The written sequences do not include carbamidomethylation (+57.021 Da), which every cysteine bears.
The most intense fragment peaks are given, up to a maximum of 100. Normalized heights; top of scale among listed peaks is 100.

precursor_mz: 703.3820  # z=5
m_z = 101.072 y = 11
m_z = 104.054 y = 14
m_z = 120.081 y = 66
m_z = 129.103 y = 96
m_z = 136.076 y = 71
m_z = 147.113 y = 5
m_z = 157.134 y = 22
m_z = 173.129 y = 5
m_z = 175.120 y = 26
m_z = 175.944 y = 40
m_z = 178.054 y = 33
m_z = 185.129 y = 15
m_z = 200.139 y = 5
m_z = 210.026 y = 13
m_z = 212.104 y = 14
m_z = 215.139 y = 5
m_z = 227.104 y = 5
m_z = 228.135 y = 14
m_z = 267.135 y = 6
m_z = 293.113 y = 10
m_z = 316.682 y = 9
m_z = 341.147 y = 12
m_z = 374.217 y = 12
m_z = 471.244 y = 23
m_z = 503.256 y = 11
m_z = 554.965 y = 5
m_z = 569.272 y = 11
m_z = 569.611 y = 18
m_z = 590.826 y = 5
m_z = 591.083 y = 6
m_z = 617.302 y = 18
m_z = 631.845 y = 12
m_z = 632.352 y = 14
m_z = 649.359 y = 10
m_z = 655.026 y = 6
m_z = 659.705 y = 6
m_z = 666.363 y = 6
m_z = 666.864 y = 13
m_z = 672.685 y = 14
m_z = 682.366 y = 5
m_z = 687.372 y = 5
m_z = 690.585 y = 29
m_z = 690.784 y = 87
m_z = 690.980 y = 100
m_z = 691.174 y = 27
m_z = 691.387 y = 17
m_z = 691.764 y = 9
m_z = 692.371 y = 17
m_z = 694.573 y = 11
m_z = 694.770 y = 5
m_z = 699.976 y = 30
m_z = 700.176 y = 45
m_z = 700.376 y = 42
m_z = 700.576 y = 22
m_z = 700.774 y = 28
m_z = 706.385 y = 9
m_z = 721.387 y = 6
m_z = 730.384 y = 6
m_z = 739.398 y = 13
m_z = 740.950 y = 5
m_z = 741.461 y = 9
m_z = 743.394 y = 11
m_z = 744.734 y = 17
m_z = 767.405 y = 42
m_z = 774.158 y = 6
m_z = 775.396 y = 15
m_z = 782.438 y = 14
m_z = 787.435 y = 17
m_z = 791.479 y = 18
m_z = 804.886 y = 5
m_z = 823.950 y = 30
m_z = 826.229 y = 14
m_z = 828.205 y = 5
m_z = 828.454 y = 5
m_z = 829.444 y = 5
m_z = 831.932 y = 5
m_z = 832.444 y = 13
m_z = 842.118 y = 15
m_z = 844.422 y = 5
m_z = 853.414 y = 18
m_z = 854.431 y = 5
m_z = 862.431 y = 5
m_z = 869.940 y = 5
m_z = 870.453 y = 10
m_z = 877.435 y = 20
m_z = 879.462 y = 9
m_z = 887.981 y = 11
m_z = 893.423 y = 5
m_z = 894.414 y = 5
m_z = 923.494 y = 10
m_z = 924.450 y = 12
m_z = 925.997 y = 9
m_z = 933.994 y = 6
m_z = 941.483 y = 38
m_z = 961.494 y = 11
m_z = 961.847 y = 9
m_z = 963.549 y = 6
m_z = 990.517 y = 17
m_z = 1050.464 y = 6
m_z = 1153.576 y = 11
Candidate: GMFRTVGQLYKEQLAKLM(ox)ATLRNTNPNFVR, fairly high
PTMs: oxidation on M18
Formula: C155H254N46O43S2
Calculated mass: 3511.8544 Da
Error: +5.5 ppm
Bonds covered: 10 of 29
Taxon: Homo sapiens
Interpreted peaks:
- 136.076: immonium Y
- 120.081: immonium F
- 700.176: precursor-17^5 M+1
- 700.376: precursor-17^5 M+2
- 699.976: precursor-17^5
- 175.120: y1
- 700.576: precursor-17^5 M+3
- 877.435: b8
- 744.734: y19^3
- 990.517: b9
- 787.435: y20^3
- 775.396: y13^2
- 632.352: y5
- 104.054: immonium M
- 1153.576: b10
- 961.494: y8
- 101.072: immonium Q
- 925.997: b16^2
- 316.682: y5^2
- 666.363: y11^2
- 554.965: y14^3
- 831.932: y14^2
- 829.444: y7-18

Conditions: This one is from Homo sapiens. Sample conditions: strain: HUVEC; material: endothelial cell lysate immunoprecipitate; treatment: VEGF; time: 30 min; extract: control IP (mouse IgG); method: nanoLC-MS/MS Q Exactive, label-free DDA. Digested with trypsin. Fragmentation by HCD.